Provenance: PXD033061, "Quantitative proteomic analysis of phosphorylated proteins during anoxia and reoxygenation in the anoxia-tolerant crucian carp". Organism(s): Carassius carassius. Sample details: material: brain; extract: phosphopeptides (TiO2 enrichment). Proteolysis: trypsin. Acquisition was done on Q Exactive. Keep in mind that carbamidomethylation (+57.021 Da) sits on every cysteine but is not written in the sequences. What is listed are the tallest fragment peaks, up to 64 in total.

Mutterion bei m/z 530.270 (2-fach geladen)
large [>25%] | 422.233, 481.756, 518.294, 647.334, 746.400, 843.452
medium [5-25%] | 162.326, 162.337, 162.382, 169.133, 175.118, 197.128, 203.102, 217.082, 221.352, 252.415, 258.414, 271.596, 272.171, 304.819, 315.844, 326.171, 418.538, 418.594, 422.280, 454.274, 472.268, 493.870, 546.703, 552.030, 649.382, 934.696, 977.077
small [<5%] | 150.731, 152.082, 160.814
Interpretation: ESPVELTER
Posterior probability: 99%
Theoretical neutral mass: 1058.5244 Da | Share of listed intensity explained: 52% | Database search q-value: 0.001 | Neutral mass: 1058.525 Da | Residues whose order the peaks leave open: E1-S2, L6-E8
Identified fragments: {"y_1": 175.118, "y_4": 518.294, "y_5": 647.334, "y_6": 746.400, "y_7": 843.452, "y_7^2": 422.233, "b_2": 217.082, "PV-CO internal": 169.133, "PV internal": 197.128, "PVE internal": 326.171}